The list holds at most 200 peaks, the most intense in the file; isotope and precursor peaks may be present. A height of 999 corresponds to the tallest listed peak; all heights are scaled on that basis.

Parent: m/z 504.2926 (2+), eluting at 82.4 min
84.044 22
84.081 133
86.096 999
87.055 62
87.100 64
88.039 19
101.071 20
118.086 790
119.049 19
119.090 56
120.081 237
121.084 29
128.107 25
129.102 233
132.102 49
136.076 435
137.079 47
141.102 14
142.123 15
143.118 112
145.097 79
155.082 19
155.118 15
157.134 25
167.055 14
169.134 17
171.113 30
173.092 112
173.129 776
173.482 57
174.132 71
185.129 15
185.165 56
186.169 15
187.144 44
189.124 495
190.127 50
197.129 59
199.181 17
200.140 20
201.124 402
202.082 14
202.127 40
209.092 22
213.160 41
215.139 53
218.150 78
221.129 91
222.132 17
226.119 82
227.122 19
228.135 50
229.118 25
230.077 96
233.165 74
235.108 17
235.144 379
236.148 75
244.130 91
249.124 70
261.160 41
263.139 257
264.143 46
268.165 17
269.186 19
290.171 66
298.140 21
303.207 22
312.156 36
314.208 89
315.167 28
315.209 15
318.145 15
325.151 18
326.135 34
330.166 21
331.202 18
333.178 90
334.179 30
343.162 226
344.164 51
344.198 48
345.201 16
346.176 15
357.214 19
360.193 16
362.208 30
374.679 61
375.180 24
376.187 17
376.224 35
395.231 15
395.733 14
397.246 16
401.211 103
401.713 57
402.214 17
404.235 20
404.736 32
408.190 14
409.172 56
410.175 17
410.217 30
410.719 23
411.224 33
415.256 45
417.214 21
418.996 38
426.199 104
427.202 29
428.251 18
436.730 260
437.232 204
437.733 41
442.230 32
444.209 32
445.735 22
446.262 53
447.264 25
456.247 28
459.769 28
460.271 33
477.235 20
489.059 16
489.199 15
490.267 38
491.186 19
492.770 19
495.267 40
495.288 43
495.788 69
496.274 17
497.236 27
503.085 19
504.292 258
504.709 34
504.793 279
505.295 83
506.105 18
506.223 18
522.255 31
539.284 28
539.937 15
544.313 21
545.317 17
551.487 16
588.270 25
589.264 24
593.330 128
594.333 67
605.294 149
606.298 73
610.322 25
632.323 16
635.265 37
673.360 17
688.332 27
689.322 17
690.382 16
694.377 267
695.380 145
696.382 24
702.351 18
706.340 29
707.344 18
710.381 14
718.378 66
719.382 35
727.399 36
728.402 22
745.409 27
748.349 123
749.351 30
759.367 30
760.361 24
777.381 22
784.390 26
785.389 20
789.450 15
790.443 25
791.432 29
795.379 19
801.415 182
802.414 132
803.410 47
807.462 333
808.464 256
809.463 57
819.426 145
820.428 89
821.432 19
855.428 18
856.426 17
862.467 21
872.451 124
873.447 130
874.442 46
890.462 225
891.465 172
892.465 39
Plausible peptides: {"SLLTFIDKA": "99%"}
Elemental formula: C47H78N10O14; Mass error: +0.7 ppm; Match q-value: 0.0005; Source protein: DNA-dependent protein kinase catalytic subunit (PRKDC, P78527); Taxon: Homo sapiens; Residues the ladder does not order: S1-L2
Matched peaks:
* 218.150 = y2 +KA
* 333.178 = y3 +D
* 446.262 = y4 +I
* 593.330 = y5 +F
* 694.377 = y6 +T
* 807.462 = y7 +L
* 404.235 = y7 2+
* 201.124 = b2 +SL
* 314.208 = b3 +L
* 415.256 = b4 +T
* 790.443 = b7 +FID
* 459.769 = b8 2+ +K
* 200.140 = y2-H2O
* 315.167 = y3-H2O
* 428.251 = y4-H2O
* 789.450 = y7-H2O
* 395.231 = y7-H2O 2+
* 397.246 = b4-H2O
* 544.313 = b5-H2O
* 173.129 = a2
* 495.288 = precursor-H2O 2+
* 504.292 = precursor 2+
* 344.198 = int. LTF-H2O
* 357.214 = int. IDK
* 362.208 = int. LTF
* 376.187 = int. FID
* 477.235 = int. TFID
* 84.081 = imm. K-NH3
* 86.096 = imm. L/I
* 88.039 = imm. D
* 120.081 = imm. F
* 87.100 = imm. L/I iso1
* 121.084 = imm. F iso1
* 174.132 = a2 iso1
* 202.127 = b2 iso1
* 315.209 = b3 iso1
* 334.179 = y3 iso1
* 345.201 = int. LTF-H2O iso1
* 395.733 = y7-H2O 2+ iso1
* 447.264 = y4 iso1
* 460.271 = b8 2+ iso1
* 504.793 = precursor 2+ iso1
* 505.295 = precursor 2+ iso2
* 594.333 = y5 iso1
* 695.380 = y6 iso1
* 696.382 = y6 iso2
* 808.464 = y7 iso1
* 809.463 = y7 iso2
Probable second peptide in the scan: YVINDLTAV, 2+, precursor 504.27. Ions: y1 118.086, y2 189.124, b2 263.139, y3 290.171, b3 376.224, b4 490.267, b5 605.294, y6 632.323, b6 718.378, y7 745.409, b7 819.426, b8 890.462

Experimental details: Sample: Homo sapiens. Sample details: run type: fraction series; strain: SK-N-MC expressing HLA-A*02:01; material: cells; health: Ewing sarcoma; treatment: interferon gamma; dose: 100 IU/mL; time: 24 h; extract: HLA class I peptides (bb7.2 immunoprecipitation); fraction: 3. Take into account that no protease digestion was applied to these peptides. Instrument and fragmentation method: Orbitrap Fusion, HCD.